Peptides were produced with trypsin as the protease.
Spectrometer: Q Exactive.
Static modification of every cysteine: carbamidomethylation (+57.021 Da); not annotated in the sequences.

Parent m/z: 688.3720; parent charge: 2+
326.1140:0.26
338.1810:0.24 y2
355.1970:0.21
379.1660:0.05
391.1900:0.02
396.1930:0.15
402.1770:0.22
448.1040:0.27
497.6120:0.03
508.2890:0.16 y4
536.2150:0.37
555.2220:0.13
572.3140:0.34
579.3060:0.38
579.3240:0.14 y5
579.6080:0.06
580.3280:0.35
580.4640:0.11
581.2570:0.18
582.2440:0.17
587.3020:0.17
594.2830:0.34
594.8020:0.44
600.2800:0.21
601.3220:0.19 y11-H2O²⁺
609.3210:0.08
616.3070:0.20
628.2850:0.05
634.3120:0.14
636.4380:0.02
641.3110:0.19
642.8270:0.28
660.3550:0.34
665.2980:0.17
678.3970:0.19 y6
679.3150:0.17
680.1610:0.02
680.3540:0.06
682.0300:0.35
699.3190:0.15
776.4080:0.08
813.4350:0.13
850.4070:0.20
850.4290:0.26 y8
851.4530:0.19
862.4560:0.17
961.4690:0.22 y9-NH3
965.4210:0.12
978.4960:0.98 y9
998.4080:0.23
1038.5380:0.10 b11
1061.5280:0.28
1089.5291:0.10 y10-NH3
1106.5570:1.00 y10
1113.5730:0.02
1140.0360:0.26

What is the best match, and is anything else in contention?
1. GVLQQDGVAGLYR, probability 99%

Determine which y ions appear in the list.
y2, y4, y5, y6, y8, y9 and y10.

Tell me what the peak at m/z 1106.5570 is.
The peak at m/z 1106.5570 is the ion y10, which here means the last 10 residues (QQDGVAGLYR), charge 1+.